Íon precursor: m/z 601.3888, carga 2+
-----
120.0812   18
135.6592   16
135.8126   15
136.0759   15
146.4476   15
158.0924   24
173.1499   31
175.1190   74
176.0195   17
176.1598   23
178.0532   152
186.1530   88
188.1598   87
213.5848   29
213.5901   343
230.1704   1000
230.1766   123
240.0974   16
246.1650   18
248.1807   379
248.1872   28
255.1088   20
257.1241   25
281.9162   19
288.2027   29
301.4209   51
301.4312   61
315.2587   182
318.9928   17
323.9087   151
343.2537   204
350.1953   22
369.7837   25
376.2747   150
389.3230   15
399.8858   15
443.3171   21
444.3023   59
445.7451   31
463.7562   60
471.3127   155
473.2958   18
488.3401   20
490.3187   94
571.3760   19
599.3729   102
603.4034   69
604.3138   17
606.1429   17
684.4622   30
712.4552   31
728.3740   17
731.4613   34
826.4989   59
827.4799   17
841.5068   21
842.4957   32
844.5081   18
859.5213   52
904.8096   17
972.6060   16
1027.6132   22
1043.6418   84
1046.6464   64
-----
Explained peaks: 230.1704 tag ion | 471.3127 b3 | 376.2747 y1 | 599.3729 b4 | 490.3187 y2 | 603.4034 y3 | 826.4989 b6 | 731.4613 y4 | 712.4552 b5 | 684.4622 a5 | 443.3171 a3 | 571.3760 a4 | 473.2958 y2-NH3
ID: [TMT6plex]-AAVQLNK[TMT6plex]
Posterior probability: 85%
Could also be: something else 15%
Modifications: a TMT 6/10/11-plex tag on the N-terminus and a TMT 6/10/11-plex tag on K7
Molecular formula: C48[13C]8H98N12[15N]2O14
Theoretical neutral mass: 1200.7596 Da
Precursor error: +2.9 ppm
Bonds covered: 4 of 6
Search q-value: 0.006
Precursor neutral mass: 1200.763 Da

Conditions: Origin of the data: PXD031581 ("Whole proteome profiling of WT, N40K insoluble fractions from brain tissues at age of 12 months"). The sample under study is from Mus musculus. Sample conditions: run type: fraction series; material: hippocampus; time: 12 months of age; extract: RIPA-insoluble fraction (8 M urea, 2% SDS); tmt mix: wild type and N40K transgenic; fraction: 25. Enzyme: trypsin. Acquired on Q Exactive HF with HCD.